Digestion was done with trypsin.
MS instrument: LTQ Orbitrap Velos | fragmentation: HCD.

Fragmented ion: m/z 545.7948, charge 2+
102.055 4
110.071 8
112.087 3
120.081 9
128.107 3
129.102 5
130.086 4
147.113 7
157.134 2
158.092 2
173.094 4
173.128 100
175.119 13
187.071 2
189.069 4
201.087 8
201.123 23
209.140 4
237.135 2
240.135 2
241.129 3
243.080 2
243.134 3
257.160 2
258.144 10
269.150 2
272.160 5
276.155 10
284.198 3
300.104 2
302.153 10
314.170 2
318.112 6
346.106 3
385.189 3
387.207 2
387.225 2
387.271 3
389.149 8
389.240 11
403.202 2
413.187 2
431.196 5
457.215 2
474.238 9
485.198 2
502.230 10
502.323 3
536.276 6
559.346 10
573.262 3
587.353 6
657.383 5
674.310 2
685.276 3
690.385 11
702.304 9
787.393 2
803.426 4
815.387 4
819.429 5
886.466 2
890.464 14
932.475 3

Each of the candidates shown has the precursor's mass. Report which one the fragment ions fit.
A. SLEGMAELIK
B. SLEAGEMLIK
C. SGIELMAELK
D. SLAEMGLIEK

Choice D (SLAEMGLIEK).

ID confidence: 0.99
Annotation:
173.128 a2
201.123 b2
890.464 y8
389.240 y3
690.385 y6
258.144 y2-H2O
302.153 int. MGL
559.346 y5
276.155 y2
201.087 int. AE
389.149 int. AEMG
147.113 y1
318.112 int. EMG
129.102 y1-H2O
819.429 y7
272.160 b3
431.196 int. EMGL
130.086 y1-NH3
102.055 E immonium
173.094 int. AE-CO
189.069 int. MG
243.134 int. IE
502.323 y4
284.198 int. GLI
300.104 int. EMG-H2O
314.170 int. LAE